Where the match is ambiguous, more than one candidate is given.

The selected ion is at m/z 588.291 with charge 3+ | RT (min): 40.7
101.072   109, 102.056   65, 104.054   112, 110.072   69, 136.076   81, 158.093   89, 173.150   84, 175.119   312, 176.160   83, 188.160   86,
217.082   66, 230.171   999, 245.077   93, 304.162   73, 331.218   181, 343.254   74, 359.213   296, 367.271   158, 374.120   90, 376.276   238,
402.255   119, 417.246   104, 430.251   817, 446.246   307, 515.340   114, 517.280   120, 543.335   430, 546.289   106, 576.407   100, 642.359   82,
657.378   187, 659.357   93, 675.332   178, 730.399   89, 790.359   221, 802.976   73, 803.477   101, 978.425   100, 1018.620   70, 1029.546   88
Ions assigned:
| m/z | ion |
|---|---|
| 175.119 | y1 |
| 304.162 | y2 |
| 417.246 | y3 |
| 546.289 | y4 |
| 675.332 | y5 |
| 790.359 | y6 |
| 978.425 | y8 |
| 359.213 | b1 |
| 430.251 | b2 |
| 543.335 | b3 |
| 657.378 | b4 |
| 158.093 | y1-NH3 |
| 331.218 | a1 |
| 402.255 | a2 |
| 515.340 | a3 |
| 217.082 | int(DE-CO) |
| 245.077 | int(DE) |
| 374.120 | int(DEE) |
| 101.072 | imm(Q) |
| 102.056 | imm(E) |
| 104.054 | imm(M) |
| 230.171 | intact tag |
Top candidate: (tmt)-EAINQGMDEELER
Chance of being right: 0.99
Calculated monoisotopic mass: 1761.8406 Da
Matched intensity: 71%
From protein: Pyruvate dehydrogenase E1 component subunit beta, mitochondrial (Pdhb, Q9D051)
Observed mass: 1761.851 Da
Order taken from the database: G6-M7

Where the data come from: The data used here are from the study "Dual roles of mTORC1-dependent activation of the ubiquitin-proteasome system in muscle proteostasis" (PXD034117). Material from Mus musculus was analysed. Sample conditions: material: skeletal muscle. Protein cleavage by trypsin. The mass spectrometer used for acquisition was Q Exactive HF.